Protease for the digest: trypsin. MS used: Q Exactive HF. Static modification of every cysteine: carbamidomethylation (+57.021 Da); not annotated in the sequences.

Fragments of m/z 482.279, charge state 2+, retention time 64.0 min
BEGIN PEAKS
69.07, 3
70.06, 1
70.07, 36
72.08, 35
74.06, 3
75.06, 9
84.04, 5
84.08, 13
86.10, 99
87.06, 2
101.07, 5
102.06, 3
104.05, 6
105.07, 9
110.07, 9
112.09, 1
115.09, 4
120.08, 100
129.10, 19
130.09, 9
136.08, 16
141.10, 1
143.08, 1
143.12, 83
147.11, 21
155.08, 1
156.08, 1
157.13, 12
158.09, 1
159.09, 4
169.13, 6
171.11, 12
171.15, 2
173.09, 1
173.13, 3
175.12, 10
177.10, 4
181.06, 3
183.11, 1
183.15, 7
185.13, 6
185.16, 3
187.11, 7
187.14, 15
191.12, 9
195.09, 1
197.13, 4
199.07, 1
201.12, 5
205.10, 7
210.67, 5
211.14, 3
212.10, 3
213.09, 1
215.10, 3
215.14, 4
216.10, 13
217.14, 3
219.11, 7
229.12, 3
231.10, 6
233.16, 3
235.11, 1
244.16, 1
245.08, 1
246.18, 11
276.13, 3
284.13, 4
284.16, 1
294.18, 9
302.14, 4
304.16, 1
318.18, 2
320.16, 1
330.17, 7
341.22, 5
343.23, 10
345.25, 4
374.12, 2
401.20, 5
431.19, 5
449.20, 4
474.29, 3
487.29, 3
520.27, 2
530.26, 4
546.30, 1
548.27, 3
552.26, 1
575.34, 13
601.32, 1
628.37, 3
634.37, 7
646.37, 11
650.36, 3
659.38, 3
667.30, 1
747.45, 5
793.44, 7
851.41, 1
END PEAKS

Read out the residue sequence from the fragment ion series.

The precursor is at m/z 482.279, its charge is 2+, and its neutral mass is 962.543 Da.

Here is the y series, read from the C-terminus and starting from water plus a proton (19.018):
y1 147.11: +128.09 = K
y2 246.18: +99.07 = V
y3 345.25: +99.07 = V
y4 474.29: +129.04 = E
y5 575.34: +101.05 = T
y6 646.37: +71.03 = A
y7 793.44: +147.07 = F
From the final y ion to the full peptide (MH+): 170.11 = a gap (could be A + V, or G + L/I, in either order)

Series: b; read from: N-terminus; start: a proton (1.007):
b2 171.11: +170.10 = a gap (could be A + V, or G + L/I, in either order)
b3 318.18: +147.07 = F

That gives [170.10 Da]FATEVVK; these steps do not settle the rest.

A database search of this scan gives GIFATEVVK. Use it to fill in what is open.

The gap of 170.10 is GI, calculated 170.106.
The whole peptide comes to 962.544 Da, against 962.543 measured.

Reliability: 0.99
Peak assignments:
| m/z | ion |
|---|---|
| 72.08 | V immonium |
| 74.06 | T immonium |
| 84.04 | E-H2O immonium |
| 84.08 | K-NH3 immonium |
| 86.10 | L/I immonium |
| 102.06 | E immonium |
| 120.08 | F immonium |
| 129.10 | y1-H2O+ |
| 130.09 | y1-NH3+ |
| 143.12 | a2+ |
| 147.11 | y1+ |
| 155.08 | internal AT-H2O |
| 171.11 | b2+ |
| 173.09 | internal AT |
| 191.12 | internal FA-CO |
| 201.12 | internal EV-CO |
| 213.09 | internal TE-H2O |
| 219.11 | internal FA |
| 229.12 | internal EV |
| 231.10 | internal TE |
| 246.18 | y2+ |
| 302.14 | internal ATE |
| 318.18 | b3+ |
| 320.16 | internal FAT |
| 330.17 | internal TEV |
| 345.25 | y3+ |
| 401.20 | internal ATEV |
| 449.20 | internal FATE |
| 474.29 | y4+ |
| 575.34 | y5+ |
| 628.37 | y6-H2O+ |
| 646.37 | y6+ |
| 793.44 | y7+ |